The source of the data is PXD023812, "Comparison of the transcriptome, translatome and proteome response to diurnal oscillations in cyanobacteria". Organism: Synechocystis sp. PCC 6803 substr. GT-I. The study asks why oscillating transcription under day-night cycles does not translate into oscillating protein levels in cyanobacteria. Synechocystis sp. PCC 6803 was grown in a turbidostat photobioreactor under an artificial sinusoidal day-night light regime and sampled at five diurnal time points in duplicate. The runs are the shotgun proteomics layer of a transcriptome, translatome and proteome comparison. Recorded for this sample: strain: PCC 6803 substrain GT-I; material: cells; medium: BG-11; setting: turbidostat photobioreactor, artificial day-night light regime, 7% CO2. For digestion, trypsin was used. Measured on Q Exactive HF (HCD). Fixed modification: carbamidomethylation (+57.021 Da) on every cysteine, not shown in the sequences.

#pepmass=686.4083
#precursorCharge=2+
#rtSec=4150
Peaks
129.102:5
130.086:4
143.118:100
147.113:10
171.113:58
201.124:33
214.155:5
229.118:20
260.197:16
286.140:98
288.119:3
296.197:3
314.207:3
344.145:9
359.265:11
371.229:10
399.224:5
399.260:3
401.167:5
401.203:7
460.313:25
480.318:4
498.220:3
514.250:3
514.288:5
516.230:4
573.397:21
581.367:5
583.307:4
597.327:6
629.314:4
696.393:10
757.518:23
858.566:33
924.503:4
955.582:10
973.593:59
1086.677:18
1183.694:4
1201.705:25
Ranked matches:
#1 GLDLDTAILTVLK, probability 0.99
Mass error: -0.0 ppm | Share of listed intensity explained: 91% | Bonds covered: 10 of 12 | From protein: Glutamate--ammonia ligase (glnN, P77970) | Residues: 514-526 | Observed mass: 1370.802 Da
Fragment ions: 143.12 = a(2), 286.14 = b(3), 973.59 = y(9), 171.11 = b(2), 858.57 = y(8), 201.12 = int TV, 460.31 = y(4), 1201.71 = y(11), 757.52 = y(7), 573.40 = y(5), 229.12 = int LD, 1086.68 = y(10), 260.20 = y(2), 359.27 = y(3), 955.58 = y(9)-18, 147.11 = y(1), 371.23 = a(4), 344.15 = int DLD, 401.20 = int LDTA, 129.10 = y(1)-18, 399.22 = b(4), 130.09 = y(1)-17, 1183.69 = y(11)-18, 288.12 = int DTA, 296.20 = int LTV-18, 399.26 = int TAIL, 514.25 = b(5), 314.21 = int LTV